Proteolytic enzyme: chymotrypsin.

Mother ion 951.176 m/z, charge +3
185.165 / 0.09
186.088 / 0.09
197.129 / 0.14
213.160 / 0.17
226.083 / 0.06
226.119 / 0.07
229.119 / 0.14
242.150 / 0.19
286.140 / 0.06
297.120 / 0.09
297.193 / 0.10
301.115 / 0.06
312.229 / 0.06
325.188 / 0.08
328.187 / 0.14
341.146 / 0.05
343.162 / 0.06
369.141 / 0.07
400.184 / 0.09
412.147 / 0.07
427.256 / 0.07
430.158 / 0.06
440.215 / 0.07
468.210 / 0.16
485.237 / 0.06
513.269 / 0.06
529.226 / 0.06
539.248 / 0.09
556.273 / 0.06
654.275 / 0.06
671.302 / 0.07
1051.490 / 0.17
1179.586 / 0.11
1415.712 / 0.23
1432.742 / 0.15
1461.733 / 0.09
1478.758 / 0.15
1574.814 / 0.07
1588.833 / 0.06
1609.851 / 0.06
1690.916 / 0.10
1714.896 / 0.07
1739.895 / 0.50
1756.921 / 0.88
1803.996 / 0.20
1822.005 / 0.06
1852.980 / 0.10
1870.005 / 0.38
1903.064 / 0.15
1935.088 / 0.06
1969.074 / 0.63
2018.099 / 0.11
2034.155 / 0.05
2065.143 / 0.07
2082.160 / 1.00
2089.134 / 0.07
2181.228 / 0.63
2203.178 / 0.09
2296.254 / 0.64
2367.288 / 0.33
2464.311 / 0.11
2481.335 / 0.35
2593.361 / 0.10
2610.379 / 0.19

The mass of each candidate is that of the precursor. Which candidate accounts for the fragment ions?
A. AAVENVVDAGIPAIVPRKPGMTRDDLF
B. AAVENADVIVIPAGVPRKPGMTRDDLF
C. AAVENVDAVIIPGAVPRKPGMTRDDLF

B
Matched b and y ions per candidate: 8 for A, 17 for B and 11 for C.

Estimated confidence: firm, 99%
Fragment ions: 1051.490 (y9); 1179.586 (y10); 1432.742 (y12); 1588.833 (y14); 1756.921 (y16); 1870.005 (y17); 1969.074 (y18); 2082.160 (y19); 2181.228 (y20); 2296.254 (y21); 2367.288 (y22); 2481.335 (y23); 2610.379 (y24); 242.150 (b3); 485.237 (b5); 556.273 (b6); 671.302 (b7); 1415.712 (y12-NH3); 1739.895 (y16-NH3); 1852.980 (y17-NH3); 2065.143 (y19-NH3); 2464.311 (y23-NH3); 2593.361 (y24-NH3); 468.210 (b5-NH3); 539.248 (b6-NH3); 654.275 (b7-NH3); 185.165 (VI-CO internal); 186.088 (NA internal); 197.129 (VP internal); 213.160 (VI internal); 226.119 (PAG internal); 229.119 (VE internal); 286.140 (ADV internal); 301.115 (NAD internal); 312.229 (VIV internal); 325.188 (PAGV internal); 328.187 (DVI internal); 343.162 (VEN internal); 400.184 (NADV internal); 427.256 (DVIV internal); 430.158 (ENAD internal)